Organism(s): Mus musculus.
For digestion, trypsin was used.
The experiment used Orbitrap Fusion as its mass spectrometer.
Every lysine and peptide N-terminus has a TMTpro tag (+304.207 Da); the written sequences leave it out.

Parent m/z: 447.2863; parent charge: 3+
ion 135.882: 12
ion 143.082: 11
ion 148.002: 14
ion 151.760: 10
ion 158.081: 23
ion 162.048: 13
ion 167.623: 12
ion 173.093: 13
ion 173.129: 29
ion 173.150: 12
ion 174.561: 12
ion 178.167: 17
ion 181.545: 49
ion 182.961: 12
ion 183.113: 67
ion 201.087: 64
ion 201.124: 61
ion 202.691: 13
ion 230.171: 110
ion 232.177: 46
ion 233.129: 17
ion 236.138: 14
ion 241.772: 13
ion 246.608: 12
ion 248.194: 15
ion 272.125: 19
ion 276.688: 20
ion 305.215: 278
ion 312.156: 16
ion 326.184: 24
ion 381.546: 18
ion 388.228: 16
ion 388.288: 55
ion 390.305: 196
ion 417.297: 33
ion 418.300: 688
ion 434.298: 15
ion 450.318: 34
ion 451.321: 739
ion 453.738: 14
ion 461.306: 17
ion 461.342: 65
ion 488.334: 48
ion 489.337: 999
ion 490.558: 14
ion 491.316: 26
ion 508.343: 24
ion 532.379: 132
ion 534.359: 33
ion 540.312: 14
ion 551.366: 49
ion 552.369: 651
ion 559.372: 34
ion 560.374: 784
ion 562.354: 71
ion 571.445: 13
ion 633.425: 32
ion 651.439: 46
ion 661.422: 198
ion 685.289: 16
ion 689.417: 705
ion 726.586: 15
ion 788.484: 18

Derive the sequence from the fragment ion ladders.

The precursor at m/z 447.2863, charge 3+, has a neutral mass of 1338.837 Da.

y ladder from the C-terminus, baseline water + proton = 19.018:
y1 451.321: +432.303 = K(+304.21)
y2 552.369: +101.048 = T
y3 651.439: +99.070 = V
Beyond the last y ion, up to the whole peptide (MH+): 688.41 = a gap (residues unknown)

Starting from a proton (1.007), the b series reads from the N-terminus:
b1 418.300: +417.293 = L/I with the terminal +304.21
b2 489.337: +71.037 = A
b3 560.374: +71.037 = A
b4 689.417: +129.043 = E
b5 788.484: +99.067 = V
(MH+ - H2O) less the final b ion: 533.35 = a gap that fits K(+304.21) + T (order open)

Record: peptide LAAEVTK, matched; mass 1338.837 Da, calculated. The ladders do not distinguish L from I.

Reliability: 0.98
Peaks accounted for:
mz,ion
143.08,internal AA
173.09,internal AE-28
173.13,internal VT-28
183.11,internal VT-18
201.09,internal AE
201.12,internal VT
272.13,internal AAE
276.69,y2^2
305.22,tag ion
390.31,a1
418.30,b1
434.30,y1-17
451.32,y1
461.34,a2
489.34,b2
532.38,a3
534.36,y2-18
552.37,y2
560.37,b3
633.43,y3-18
651.44,y3
661.42,a4
689.42,b4
788.48,b5